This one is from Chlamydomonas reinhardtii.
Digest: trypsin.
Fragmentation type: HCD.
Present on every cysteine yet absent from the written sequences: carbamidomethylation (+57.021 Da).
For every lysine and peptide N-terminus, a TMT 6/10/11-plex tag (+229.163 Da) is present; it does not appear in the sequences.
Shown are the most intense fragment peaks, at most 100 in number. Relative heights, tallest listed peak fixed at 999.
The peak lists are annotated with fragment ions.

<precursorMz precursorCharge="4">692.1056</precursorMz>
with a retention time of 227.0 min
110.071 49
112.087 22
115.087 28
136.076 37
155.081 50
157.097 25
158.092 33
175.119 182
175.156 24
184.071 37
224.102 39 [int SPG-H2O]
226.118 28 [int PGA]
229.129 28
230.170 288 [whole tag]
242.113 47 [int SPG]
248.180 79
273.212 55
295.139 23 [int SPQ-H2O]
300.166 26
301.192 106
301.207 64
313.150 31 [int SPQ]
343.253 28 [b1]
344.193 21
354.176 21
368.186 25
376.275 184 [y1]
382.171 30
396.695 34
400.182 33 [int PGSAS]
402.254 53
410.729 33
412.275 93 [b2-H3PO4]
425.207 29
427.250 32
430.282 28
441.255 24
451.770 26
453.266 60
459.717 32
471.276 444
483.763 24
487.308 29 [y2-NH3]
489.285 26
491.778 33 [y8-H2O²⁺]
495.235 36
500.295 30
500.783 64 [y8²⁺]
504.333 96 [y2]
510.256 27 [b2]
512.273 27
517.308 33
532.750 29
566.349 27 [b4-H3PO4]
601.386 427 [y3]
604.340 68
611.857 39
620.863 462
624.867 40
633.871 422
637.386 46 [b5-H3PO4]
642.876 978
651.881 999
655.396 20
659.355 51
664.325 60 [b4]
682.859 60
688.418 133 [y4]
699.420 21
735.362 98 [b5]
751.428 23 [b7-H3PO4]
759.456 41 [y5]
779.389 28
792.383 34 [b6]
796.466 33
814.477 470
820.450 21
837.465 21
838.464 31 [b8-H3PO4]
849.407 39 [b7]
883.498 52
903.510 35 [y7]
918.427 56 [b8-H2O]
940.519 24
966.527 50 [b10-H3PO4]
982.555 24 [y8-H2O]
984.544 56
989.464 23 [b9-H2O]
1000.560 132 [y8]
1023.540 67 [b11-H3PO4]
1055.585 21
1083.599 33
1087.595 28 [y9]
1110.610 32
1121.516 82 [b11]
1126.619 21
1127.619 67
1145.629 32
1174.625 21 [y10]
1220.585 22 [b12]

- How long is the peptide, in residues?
  The peptide is 27 residues long.

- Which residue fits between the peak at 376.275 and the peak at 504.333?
  The residue matching the gap of 128.058 is glutamine (Q), residue mass 128.059.

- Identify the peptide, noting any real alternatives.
  1) IS(ph)PGAGGSAGGVGSGGLSSPGSASPQK, almost certain